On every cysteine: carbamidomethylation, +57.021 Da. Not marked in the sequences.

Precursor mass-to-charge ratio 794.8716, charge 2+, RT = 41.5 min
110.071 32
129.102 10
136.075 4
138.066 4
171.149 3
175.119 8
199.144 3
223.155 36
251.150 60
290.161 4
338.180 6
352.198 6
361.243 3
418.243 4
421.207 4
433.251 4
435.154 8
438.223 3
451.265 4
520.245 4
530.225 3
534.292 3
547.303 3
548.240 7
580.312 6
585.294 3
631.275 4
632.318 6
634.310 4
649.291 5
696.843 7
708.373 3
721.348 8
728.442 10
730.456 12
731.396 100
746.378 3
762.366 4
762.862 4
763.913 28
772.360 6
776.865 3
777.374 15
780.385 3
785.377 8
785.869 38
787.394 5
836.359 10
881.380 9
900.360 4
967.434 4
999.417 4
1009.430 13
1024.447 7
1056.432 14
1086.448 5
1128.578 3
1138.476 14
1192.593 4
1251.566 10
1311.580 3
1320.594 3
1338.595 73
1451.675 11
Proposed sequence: HLSLEQCSSEATAR (almost certain)
Calculated mass: 1587.7311 Da; Precursor neutral mass: 1587.729 Da; Residues the ladder does not order: S9-E10, A11-A13
Explained peaks: y12 = 1338.595 | b2 = 251.150 | prec-H2O++ = 785.869 | a2 = 223.155 | immonium H = 110.071 | y10 = 1138.476 | y9 = 1009.430 | y13 = 1451.675 | y11 = 1251.566 | y8 = 881.380 | y7 = 721.348 | y1 = 175.119 | b9-H2O = 1024.447 | b5 = 580.312 | b3 = 338.180 | y4 = 418.243 | b4-H2O = 433.251 | y6 = 634.310 | b4 = 451.265 | b6 = 708.373 | y12-H2O = 1320.594

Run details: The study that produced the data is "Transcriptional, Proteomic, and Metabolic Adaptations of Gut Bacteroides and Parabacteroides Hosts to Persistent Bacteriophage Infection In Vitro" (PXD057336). The sample was digested using trypsin. Instrument and fragmentation method: Orbitrap Exploris 480, HCD.